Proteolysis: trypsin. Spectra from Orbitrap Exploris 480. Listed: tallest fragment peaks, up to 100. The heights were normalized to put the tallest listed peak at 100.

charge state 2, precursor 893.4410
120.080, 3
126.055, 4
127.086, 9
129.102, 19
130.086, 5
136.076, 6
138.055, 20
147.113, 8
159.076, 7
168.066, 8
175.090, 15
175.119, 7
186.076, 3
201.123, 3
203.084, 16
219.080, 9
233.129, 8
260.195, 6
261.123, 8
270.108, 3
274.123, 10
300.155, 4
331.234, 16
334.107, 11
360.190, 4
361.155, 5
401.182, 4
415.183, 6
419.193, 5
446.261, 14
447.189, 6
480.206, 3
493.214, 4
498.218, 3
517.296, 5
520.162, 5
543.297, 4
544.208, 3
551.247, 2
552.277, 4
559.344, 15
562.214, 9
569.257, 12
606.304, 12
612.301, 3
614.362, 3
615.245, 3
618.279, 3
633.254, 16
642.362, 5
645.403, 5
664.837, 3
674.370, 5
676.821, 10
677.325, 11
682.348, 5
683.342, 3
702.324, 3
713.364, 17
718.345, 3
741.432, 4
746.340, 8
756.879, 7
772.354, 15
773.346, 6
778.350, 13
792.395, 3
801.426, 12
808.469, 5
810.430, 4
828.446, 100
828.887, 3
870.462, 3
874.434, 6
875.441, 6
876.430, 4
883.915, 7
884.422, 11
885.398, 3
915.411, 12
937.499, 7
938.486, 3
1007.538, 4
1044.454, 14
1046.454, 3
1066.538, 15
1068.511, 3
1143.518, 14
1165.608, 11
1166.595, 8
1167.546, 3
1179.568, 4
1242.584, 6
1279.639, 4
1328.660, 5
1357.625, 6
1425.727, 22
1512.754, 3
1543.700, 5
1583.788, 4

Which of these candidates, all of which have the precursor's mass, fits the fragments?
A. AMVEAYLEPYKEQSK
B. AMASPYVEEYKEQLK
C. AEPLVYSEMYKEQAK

B: AMASPYVEEYKEQLK.

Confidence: confident, 99%
What each peak is: [(147.113, "y1 +K"), (260.195, "y2 +L"), (517.296, "y4 +EQ"), (937.499, "y7 +EYK"), (1066.538, "y8 +E"), (1165.608, "y9 +V"), (1328.660, "y10 +Y"), (664.837, "y10++"), (1425.727, "y11 +P"), (713.364, "y11++"), (1512.754, "y12 +S"), (756.879, "y12++"), (1583.788, "y13 +A"), (792.395, "y13++"), (203.084, "b2 +AM"), (274.123, "b3 +A"), (361.155, "b4 +S"), (129.102, "y1-H2O"), (130.086, "y1-NH3"), (702.324, "b7-H2O"), (175.090, "a2"), (884.422, "precursor-H2O++"), (360.190, "PYV internal"), (419.193, "ASPY internal"), (618.279, "PYVEE internal"), (136.076, "Imm-Y")]